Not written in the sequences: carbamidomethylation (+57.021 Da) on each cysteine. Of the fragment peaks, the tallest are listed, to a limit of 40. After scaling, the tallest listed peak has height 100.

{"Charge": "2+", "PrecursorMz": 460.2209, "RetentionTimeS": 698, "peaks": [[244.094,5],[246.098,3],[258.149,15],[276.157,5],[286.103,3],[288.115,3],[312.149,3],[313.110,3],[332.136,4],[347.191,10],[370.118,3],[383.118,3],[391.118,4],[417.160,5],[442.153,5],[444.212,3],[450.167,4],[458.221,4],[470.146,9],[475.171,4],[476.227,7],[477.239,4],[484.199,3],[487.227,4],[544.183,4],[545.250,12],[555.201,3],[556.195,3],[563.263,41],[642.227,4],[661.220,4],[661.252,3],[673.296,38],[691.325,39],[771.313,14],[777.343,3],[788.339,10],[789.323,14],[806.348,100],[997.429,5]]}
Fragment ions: 258.149 y2-H2O, 276.157 y2, 288.115 SEA internal, 347.191 y3, 417.160 SEAE internal, 444.212 b4, 458.221 y4-H2O, 476.227 y4, 545.250 y5-H2O, 563.263 y5, 691.325 y6, 788.339 y7-H2O, 789.323 y7-NH3, 806.348 y7
Leading candidate: LDQSEAEK
Confidence: 0.99
Runners-up: none found
Mods: none
Chemical formula: C37H62N10O17
Calculated monoisotopic mass: 918.4294 Da
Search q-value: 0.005
Taxon: Bos taurus
Precursor neutral mass: 918.427 Da

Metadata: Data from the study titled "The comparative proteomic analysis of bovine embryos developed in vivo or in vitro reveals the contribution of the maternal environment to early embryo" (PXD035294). The sample was taken from Bos taurus. Sample conditions: material: pool of 4 embryos; time: 4-6 cell stage. Proteolysis: trypsin. Acquisition was done on timsTOF.